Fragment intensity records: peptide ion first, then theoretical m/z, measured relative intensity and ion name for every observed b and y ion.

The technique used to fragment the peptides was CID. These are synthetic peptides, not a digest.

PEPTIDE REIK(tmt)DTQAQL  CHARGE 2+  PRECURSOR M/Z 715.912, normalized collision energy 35
260.160 1 y2
286.151 2 b2
331.198 2 y3
399.235 1 b3
436.264 100 b5++
486.787 7 b6++
516.798 2 y7++
550.817 14 b7++
560.304 6 y5
586.335 25 b8++
637.861 4 y9++
650.365 84 b9++
675.331 2 y6
756.493 2 b4
871.520 26 b5
972.568 1 b6
1032.589 2 y7
1100.626 2 b7
1145.673 4 y8
1171.663 6 b8
1274.715 11 y9

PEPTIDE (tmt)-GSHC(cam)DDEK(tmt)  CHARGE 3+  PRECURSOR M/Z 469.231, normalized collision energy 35
256.145 10 b3++
287.192 2 b1
336.160 39 b4++
368.190 3 y4++
374.224 10 b2
376.276 54 y1
393.674 76 b5++
448.205 100 y5++
451.187 95 b6++
505.318 52 y2
511.283 86 b3
515.708 37 b7++
516.734 4 y6++
560.251 2 y7++
620.345 57 y3
671.313 1 b4
735.372 47 y4
786.340 1 b5
895.403 5 y5

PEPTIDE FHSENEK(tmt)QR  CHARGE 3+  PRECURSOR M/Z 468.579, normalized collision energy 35
285.135 23 b2
330.721 3 y3++
372.167 1 b3
452.264 5 y5++
516.785 7 y6++
551.280 11 b7++
560.301 100 y7++
615.252 2 b5
628.831 3 y8++

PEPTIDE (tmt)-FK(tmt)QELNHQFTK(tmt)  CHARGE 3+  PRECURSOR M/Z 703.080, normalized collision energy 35
367.752 8 b2++
376.276 86 y1
377.239 19 b1
431.781 3 b3++
445.258 14 y5++
477.323 36 y2
496.302 24 b4++
502.280 3 y6++
552.845 26 b5++
558.822 7 y7++
609.866 49 b6++
623.343 9 y8++
624.392 100 y3
678.395 93 b7++
687.372 29 y9++
734.497 26 b2
742.425 62 b8++
752.450 49 y4
815.959 18 b9++
862.555 4 b3
866.001 11 y10++
889.509 16 y5
991.598 16 b4
1003.552 8 y6
1104.682 10 b5
1116.636 6 y7
1218.725 20 b6
1245.679 2 y8
1355.784 3 b7
1483.842 1 b8

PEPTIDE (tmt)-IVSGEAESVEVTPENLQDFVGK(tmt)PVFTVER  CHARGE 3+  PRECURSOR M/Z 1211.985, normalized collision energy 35
343.254 3 b1
375.711 3 y6++
403.230 3 y3
442.323 15 b2
504.278 9 y4
529.355 8 b3
586.376 10 b4
602.866 8 y8++
631.377 21 y9++
651.346 9 y5
680.911 3 y10++
715.419 42 b5
750.414 1 y6
754.445 39 y11++
786.456 23 b6
811.959 14 y12++
847.467 94 y7
875.988 8 y13++
915.498 41 b7
932.530 10 y14++
989.552 39 y15++
1002.531 24 b8
1054.073 3 y16++
1101.599 26 b9
1102.599 100 y17++
1153.123 52 y18++
1204.725 1 y8
1230.641 48 b10
1261.747 42 y9
1267.179 29 y20++
1316.713 9 y21++
1329.710 52 b11
1360.229 67 y22++
1394.245 68 b22++
1424.750 10 y23++
1430.758 51 b12
1442.771 4 b23++
1460.269 30 y24++
1492.305 6 b24++
1507.883 26 y11
1524.790 13 y25++
1553.301 30 y26++
1565.839 5 b25++
1596.817 52 y27++
1616.363 3 b26++
1622.910 19 y12
1646.351 47 y28++
1656.853 13 b14
1665.897 4 b27++
1730.419 38 b28++
1750.969 7 y13
1770.896 3 b15
1864.053 4 y14
1883.980 2 b16
1978.096 3 y15

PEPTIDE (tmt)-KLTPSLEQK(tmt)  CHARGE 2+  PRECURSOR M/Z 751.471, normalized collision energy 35
376.276 38 y1
378.744 2 b5++
435.287 2 b6++
465.777 5 y6++
471.349 41 b2
504.334 43 y2
516.300 3 y7++
563.837 7 b8++
572.397 48 b3
633.377 21 y3
669.450 9 b4
746.461 2 y4
756.482 3 b5
833.493 9 y5
869.566 14 b6
930.546 100 y6
998.608 45 b7
1031.593 48 y7
1126.667 24 b8
1144.677 16 y8

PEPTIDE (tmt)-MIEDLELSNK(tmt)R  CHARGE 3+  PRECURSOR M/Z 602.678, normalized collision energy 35
361.211 5 b1
367.230 1 y4++
423.772 33 y5++
474.295 4 b2
488.293 4 y6++
544.835 100 y7++
646.420 1 y3
666.870 4 y9++
718.364 49 b4
723.412 7 y10++
733.452 2 y4
816.458 14 b10++
831.448 5 b5
846.536 1 y5
960.491 19 b6
1073.575 1 b7

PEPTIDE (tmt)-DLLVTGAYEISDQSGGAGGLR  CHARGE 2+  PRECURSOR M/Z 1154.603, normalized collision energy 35
345.224 20 y3
402.246 4 y4
458.281 38 b2
473.283 20 y5
530.305 3 y6
559.283 15 y12++
571.365 85 b3
587.326 5 y7
670.434 58 b4
674.358 7 y8
769.366 4 y16++
771.481 48 b5
802.417 73 y9
828.503 25 b6
899.540 68 b7
917.444 1 y10
982.508 5 y20++
1004.476 39 y11
1062.603 29 b8
1117.560 43 y12
1191.646 46 b9
1246.602 31 y13
1304.730 21 b10
1391.762 20 b11
1409.666 50 y14
1480.703 21 y15
1506.789 91 b12
1537.724 75 y16
1634.848 10 b13
1638.772 100 y17
1721.880 4 b14
1737.840 34 y18
1835.922 16 b16
1850.924 11 y19
1906.960 3 b17
1964.008 5 y20

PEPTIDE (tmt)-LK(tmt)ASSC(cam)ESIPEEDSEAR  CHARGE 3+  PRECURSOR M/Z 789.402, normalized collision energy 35
246.156 5 y2
343.254 1 b1
350.760 2 b2++
386.278 2 b3++
429.794 3 b4++
462.231 20 y4
466.701 11 y8++
473.310 3 b5++
553.326 5 b6++
577.258 7 y5
617.847 27 b7++
661.363 77 b8++
700.512 2 b2
706.300 10 y6
717.905 80 b9++
754.812 2 y13++
766.431 3 b10++
771.549 6 b3
830.953 3 b11++
835.343 5 y7
858.581 1 b4
895.474 5 b12++
932.396 100 y8
945.613 2 b5
952.987 26 b13++
996.503 3 b14++
1012.476 6 y16++
1045.480 5 y9
1061.025 9 b15++
1096.543 9 b16++
1105.644 26 b6
1132.512 9 y10
1234.687 2 b7
1261.554 2 y11
1321.719 4 b8
1421.585 2 y12
1434.803 15 b9

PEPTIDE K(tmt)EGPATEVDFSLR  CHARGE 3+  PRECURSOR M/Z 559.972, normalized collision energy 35
175.119 16 y1
188.121 2 y3++
244.158 2 b2++
272.668 5 b3++
288.203 18 y2
321.195 5 b4++
356.713 27 b5++
368.703 2 y6++
375.235 26 y3
407.237 26 b6++
433.224 4 y7++
471.758 89 b7++
483.748 25 y8++
487.308 27 b2
521.293 100 b8++
522.303 45 y4
544.329 42 b3
567.793 2 y10++
578.806 19 b9++
596.304 18 y11++
637.330 55 y5
641.382 4 b4
652.340 21 b10++
660.825 9 y12++
695.856 32 b11++
712.419 12 b5
736.399 66 y6
752.398 42 b12++
813.467 6 b6
865.441 26 y7
966.489 16 y8
1037.526 3 y9

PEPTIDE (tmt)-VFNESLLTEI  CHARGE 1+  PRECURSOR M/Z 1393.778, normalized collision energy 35
476.307 4 b2
590.350 9 b3
719.393 24 b4
806.425 30 b5
918.478 2 y8
919.509 66 b6
1032.593 100 b7
1065.546 1 y9
1133.640 54 b8
1262.683 81 b9